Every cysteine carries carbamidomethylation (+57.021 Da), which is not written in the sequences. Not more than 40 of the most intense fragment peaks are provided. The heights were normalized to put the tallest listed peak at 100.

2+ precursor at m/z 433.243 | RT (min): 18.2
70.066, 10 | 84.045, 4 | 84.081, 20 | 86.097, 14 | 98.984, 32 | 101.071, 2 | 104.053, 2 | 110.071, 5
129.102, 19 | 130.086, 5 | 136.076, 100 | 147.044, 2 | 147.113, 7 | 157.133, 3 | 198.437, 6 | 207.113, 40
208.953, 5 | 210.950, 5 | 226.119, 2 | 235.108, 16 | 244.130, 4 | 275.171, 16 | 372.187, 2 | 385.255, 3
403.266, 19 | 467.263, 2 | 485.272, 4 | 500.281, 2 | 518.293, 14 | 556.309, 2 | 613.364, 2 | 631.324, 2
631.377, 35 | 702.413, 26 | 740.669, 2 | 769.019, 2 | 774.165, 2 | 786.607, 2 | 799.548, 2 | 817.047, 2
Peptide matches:
  YALDKGAK [very high]
Molecular formula: C39H64N10O12 | Monoisotopic mass: 864.4705 Da | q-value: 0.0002 | From protein: Phosphoglycerate kinase (PGK, P41759) | Residues: 48-55 | Precursor neutral mass: 864.471 Da
Interpreted peaks:
| m/z | ion |
|---|---|
| 84.081 | imm. K-NH3 |
| 86.097 | imm. L/I |
| 129.102 | y1-H2O |
| 130.086 | y1-NH3 |
| 136.076 | imm. Y |
| 147.113 | y1 |
| 207.113 | a2 |
| 235.108 | b2 |
| 244.130 | DK internal |
| 275.171 | y3 |
| 372.187 | DKGA internal |
| 385.255 | y4-H2O |
| 403.266 | y4 |
| 500.281 | y5-H2O |
| 518.293 | y5 |
| 613.364 | y6-H2O |
| 631.377 | y6 |
| 702.413 | y7 |

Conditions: In terms of species, the sample is from Schistosoma mansoni. Recorded for this sample: material: esophageal fragment; time: adult, 45 days after mouse infection. Enzyme used for proteolysis: trypsin.